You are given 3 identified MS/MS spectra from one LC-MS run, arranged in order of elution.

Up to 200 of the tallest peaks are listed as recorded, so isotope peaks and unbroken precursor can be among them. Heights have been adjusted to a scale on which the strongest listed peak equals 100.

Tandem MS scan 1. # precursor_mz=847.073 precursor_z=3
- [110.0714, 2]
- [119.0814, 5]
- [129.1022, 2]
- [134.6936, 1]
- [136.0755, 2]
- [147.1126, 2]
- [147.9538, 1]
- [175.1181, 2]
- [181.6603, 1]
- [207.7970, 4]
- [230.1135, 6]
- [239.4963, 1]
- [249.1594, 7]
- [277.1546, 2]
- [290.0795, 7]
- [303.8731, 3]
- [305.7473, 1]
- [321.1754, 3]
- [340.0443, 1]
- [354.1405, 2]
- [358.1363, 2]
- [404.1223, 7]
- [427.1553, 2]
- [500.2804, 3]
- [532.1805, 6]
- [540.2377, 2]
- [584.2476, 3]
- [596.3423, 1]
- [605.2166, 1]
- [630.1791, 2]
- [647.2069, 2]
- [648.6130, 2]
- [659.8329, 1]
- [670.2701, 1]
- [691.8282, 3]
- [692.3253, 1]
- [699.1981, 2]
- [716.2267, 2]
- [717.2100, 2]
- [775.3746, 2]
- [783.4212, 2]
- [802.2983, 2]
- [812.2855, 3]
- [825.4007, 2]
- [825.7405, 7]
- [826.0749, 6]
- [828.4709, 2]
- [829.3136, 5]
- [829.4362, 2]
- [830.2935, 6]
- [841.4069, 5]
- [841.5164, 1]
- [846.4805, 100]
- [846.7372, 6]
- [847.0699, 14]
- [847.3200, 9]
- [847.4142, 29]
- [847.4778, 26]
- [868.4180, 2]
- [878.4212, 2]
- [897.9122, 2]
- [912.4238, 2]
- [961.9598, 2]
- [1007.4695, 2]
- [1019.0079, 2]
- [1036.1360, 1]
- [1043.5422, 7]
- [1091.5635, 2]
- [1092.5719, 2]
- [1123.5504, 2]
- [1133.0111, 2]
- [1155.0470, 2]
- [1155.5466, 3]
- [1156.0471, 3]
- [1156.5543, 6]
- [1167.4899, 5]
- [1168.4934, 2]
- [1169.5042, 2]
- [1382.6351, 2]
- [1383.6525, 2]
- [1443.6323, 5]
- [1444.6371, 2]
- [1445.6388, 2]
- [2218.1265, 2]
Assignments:
* 147.11 = y1 +K
* 500.28 = y4 +PQQ
* 775.37 = y7 +GM[Oxidation]A
* 912.42 = y8 +H
* 897.91 = y16++
* 961.96 = y17++ +K
* 1155.05 = y21++
* 230.11 = b2 +TQ
* 1156.55 = b11
* 1382.64 = b13 +PE
* 691.83 = b13++
* 129.10 = y1-H2O
* 825.40 = p-CH4SO+++
* 846.74 = p+++
* 110.07 = Imm-H
* 692.33 = b13++ M+1
* 825.74 = p-CH4SO+++ M+1
* 826.07 = p-CH4SO+++ M+2
* 847.07 = p+++ M+1
* 1155.55 = y21++ M+1
* 1156.05 = y21++ M+2
Top hit: TQGTDLKTSSHPEMLHGM[Oxidation]APQQK via the M+1 peak
Conf.: 0.90
Other candidates: -
Monoisotopic mass: 2537.2003 Da
Bonds covered: 9 of 22
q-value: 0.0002
Precursor neutral mass: 2538.197 Da (M+1 peak)

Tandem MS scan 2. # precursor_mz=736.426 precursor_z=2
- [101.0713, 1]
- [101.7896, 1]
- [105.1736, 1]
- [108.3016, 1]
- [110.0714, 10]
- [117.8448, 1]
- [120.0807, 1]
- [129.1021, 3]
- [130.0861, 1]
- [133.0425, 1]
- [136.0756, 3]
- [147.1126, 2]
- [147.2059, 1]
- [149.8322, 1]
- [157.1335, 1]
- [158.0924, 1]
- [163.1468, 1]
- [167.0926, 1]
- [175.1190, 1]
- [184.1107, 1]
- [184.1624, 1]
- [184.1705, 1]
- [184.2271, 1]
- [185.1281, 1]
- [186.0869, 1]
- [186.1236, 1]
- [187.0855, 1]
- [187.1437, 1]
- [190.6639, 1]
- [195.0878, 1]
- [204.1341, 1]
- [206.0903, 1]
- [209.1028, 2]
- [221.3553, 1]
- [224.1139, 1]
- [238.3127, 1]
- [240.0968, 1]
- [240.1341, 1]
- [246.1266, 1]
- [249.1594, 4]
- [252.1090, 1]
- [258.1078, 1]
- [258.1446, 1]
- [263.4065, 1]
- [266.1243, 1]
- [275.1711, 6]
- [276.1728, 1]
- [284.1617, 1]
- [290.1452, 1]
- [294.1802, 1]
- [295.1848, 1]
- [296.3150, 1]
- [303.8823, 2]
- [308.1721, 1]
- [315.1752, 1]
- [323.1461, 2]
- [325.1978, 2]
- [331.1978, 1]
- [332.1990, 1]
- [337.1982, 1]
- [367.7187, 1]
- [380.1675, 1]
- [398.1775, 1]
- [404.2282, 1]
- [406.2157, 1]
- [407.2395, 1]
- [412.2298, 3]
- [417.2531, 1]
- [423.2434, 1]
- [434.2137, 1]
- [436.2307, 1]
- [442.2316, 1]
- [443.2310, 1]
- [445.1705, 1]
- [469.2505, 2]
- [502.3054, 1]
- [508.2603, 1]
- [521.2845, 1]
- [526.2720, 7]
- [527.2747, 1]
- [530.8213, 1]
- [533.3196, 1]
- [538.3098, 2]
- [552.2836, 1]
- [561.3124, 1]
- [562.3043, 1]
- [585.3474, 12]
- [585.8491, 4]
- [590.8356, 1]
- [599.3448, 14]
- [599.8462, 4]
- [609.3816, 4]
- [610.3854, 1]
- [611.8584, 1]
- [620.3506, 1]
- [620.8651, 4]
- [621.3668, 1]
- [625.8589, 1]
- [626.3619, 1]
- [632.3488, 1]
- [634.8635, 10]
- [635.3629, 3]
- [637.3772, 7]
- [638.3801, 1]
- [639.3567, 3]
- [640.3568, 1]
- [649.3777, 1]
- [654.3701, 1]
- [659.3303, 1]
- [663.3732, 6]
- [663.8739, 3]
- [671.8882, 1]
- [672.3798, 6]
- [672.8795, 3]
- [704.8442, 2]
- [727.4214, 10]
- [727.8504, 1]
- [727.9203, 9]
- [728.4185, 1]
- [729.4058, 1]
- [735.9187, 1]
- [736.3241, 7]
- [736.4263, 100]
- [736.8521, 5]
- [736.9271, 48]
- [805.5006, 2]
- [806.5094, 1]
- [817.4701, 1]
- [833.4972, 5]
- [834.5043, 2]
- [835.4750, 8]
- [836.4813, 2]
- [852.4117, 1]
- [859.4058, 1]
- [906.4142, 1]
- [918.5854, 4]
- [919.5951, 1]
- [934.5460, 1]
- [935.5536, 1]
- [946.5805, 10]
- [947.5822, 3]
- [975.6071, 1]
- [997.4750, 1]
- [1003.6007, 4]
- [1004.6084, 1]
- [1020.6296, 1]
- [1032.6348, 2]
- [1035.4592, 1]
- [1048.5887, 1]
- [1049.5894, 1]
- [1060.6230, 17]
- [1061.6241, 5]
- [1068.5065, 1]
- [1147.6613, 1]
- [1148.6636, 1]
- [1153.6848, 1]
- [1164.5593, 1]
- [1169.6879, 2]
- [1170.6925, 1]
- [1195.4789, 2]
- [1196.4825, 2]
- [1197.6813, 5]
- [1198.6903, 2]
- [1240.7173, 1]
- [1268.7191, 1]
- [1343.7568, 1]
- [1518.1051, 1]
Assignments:
* 147.11 = y1 +K
* 204.13 = y2 +G
* 275.17 = y3 +A
* 412.23 = y4 +H
* 469.25 = y5 +G
* 526.27 = y6 +G
* 639.36 = y7 +I
* 835.48 = y9 +PV
* 934.55 = y10 +V
* 1048.59 = y11 +N
* 1147.66 = y12 +V
* 325.20 = b3 +PAR
* 538.31 = b5 +VN
* 637.38 = b6 +V
* 367.72 = b7++ +P
* 833.50 = b8 +V
* 417.25 = b8++
* 946.58 = b9 +I
* 1003.60 = b10 +G
* 502.31 = b10++
* 1060.62 = b11 +G
* 530.82 = b11++
* 1197.68 = b12 +H
* 599.34 = b12++
* 1268.72 = b13 +A
* 634.86 = b13++
* 663.37 = b14++ +G
* 129.10 = y1-H2O
* 130.09 = y1-NH3
* 186.12 = y2-H2O
* 258.14 = y3-NH3
* 308.17 = b3-NH3
* 407.24 = b4-NH3
* 521.28 = b5-NH3
* 620.35 = b6-NH3
* 590.84 = b12-NH3++
* 625.86 = b13-H2O++
* 654.37 = b14-H2O++
* 609.38 = a6
* 805.50 = a8
* 918.59 = a9
* 975.61 = a10
* 1032.63 = a11
* 1169.69 = a12
* 1240.72 = a13
* 727.42 = p-H2O++
* 736.43 = p++
* 167.09 = internal-GH-CO
* 195.09 = internal-GH
* 209.10 = internal-HA
* 252.11 = internal-GGH
* 266.12 = internal-GHA
* 323.15 = internal-GGHA
* 561.31 = internal-PVIGGH
* 110.07 = Imm-H
* 276.17 = y3 M+1
* 527.27 = y6 M+1
* 599.85 = b12++ M+1
* 610.39 = a6 M+1
* 626.36 = b13-H2O++ M+1
* 635.36 = b13++ M+1
* 638.38 = b6 M+1
* 640.36 = y7 M+1
* 663.87 = b14++ M+1
* 727.92 = p-H2O++ M+1
* 728.42 = p-H2O++ M+2
* 736.93 = p++ M+1
* 806.51 = a8 M+1
* 834.50 = b8 M+1
* 836.48 = y9 M+1
* 919.60 = a9 M+1
* 935.55 = y10 M+1
* 947.58 = b9 M+1
* 1004.61 = b10 M+1
* 1049.59 = y11 M+1
* 1061.62 = b11 M+1
* 1148.66 = y12 M+1
* 1170.69 = a12 M+1
* 1198.69 = b12 M+1
Top hit: PARVNVPVIGGHAGK
Conf.: 0.99
Other candidates: -
Monoisotopic mass: 1470.8419 Da
Bonds covered: 12 of 14
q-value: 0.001
Precursor neutral mass: 1470.837 Da

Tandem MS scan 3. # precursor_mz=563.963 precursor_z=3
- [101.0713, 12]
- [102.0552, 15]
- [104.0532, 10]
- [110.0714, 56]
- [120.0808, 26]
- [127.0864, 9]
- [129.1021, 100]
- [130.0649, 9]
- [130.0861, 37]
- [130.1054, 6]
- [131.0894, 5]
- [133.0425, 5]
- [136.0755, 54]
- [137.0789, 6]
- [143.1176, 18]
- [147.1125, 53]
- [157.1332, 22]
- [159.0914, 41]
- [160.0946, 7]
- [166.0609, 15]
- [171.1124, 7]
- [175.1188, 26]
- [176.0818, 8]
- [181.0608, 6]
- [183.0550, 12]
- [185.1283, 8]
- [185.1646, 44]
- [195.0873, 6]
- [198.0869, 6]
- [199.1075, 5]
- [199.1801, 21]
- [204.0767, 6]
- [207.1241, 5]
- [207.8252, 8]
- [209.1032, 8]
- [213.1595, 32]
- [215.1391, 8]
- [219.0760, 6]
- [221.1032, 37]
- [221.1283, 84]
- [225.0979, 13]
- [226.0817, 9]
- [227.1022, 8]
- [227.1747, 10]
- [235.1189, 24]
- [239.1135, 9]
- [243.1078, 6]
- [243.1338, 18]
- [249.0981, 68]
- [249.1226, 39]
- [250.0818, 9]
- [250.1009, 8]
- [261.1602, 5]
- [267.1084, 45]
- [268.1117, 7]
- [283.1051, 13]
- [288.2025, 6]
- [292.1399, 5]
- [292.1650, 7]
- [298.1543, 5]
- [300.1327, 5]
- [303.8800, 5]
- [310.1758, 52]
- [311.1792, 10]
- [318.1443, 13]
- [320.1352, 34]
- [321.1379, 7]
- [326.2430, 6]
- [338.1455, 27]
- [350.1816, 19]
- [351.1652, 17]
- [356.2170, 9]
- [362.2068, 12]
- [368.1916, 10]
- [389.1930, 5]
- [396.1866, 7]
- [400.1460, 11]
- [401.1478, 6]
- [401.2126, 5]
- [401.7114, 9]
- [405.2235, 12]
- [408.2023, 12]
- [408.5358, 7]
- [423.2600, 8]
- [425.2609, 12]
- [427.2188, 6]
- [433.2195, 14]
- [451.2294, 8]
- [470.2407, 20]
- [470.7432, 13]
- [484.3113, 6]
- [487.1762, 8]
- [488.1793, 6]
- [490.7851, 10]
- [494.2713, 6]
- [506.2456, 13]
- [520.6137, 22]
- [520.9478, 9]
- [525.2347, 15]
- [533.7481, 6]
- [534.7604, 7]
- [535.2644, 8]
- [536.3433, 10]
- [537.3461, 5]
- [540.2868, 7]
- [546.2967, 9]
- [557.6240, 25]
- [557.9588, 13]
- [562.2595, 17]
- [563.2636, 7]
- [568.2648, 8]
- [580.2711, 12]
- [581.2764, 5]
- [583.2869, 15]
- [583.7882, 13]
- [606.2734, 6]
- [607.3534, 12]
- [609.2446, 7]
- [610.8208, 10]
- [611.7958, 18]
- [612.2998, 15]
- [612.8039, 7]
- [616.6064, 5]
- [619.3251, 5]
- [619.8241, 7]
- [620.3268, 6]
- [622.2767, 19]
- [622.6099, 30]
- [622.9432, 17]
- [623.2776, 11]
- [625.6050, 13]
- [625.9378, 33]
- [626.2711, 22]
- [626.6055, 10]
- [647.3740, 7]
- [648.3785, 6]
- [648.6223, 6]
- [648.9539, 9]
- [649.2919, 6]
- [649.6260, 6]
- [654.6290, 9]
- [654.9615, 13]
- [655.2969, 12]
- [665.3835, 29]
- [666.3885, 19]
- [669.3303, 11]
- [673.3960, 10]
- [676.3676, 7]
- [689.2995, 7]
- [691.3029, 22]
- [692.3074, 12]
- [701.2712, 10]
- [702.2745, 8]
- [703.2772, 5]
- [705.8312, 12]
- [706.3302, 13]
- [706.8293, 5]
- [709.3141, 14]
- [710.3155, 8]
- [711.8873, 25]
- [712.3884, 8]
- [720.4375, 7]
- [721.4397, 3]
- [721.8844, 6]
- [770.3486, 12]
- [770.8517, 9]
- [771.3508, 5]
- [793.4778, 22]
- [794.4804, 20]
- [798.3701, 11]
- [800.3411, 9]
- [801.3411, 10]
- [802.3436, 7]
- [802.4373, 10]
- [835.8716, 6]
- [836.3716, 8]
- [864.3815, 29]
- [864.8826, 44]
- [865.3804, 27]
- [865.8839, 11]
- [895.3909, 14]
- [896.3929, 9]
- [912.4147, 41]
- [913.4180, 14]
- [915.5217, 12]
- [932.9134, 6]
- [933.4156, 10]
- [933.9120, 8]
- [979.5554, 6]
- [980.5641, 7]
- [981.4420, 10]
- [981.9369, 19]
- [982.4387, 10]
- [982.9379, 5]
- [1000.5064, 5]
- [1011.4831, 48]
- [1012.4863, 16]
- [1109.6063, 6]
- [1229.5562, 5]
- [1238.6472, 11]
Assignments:
* 147.11 = y1 +K
* 310.18 = y2 +Y
* 423.26 = y3 +I
* 536.34 = y4 +L
* 665.38 = y5 +E
* 793.48 = y6 +K
* 979.56 = y7 +W
* 619.33 = y9++ +EE
* 267.11 = b2 +EH
* 338.15 = b3 +A
* 451.23 = b4 +I
* 580.27 = b5 +E
* 709.31 = b6 +E
* 895.39 = b7 +W
* 129.10 = y1-H2O
* 130.09 = y1-NH3
* 292.17 = y2-H2O
* 647.37 = y5-H2O
* 546.30 = y8-NH3++
* 249.10 = b2-H2O
* 320.14 = b3-H2O
* 433.22 = b4-H2O
* 562.26 = b5-H2O
* 691.30 = b6-H2O
* 102.06 = a1
* 239.11 = a2
* 356.22 = internal-ELI
* 484.31 = internal-KELI
* 110.07 = Imm-H
* 136.08 = Imm-Y
* 159.09 = Imm-W
* 130.11 = y1-H2O M+1
* 131.09 = y1-NH3 M+1
* 137.08 = Imm-Y M+1
* 160.09 = Imm-W M+1
* 250.10 = b2-H2O M+1
* 268.11 = b2 M+1
* 311.18 = y2 M+1
* 321.14 = b3-H2O M+1
* 537.35 = y4 M+1
* 563.26 = b5-H2O M+1
* 581.28 = b5 M+1
* 619.82 = y9++ M+1
* 620.33 = y9++ M+2
* 648.38 = y5-H2O M+1
* 666.39 = y5 M+1
* 692.31 = b6-H2O M+1
* 710.32 = b6 M+1
* 794.48 = y6 M+1
* 896.39 = b7 M+1
* 980.56 = y7 M+1
Top hit: EHAIEEWKELIYK via the M+2 peak
Conf.: 0.99
Other candidates: -
Monoisotopic mass: 1686.8617 Da
Bonds covered: 11 of 12
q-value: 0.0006
Precursor neutral mass: 1688.867 Da (M+2 peak)

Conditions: The specimen is from Homo sapiens. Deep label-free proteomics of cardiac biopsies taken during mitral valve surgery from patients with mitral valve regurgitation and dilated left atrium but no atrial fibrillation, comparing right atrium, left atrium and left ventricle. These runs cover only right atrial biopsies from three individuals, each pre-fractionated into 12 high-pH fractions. The sample: material: right atrium biopsy; clinical group: mitral valve regurgitation; fraction: 4. Digested with trypsin. Run on Q Exactive, fragmented with HCD.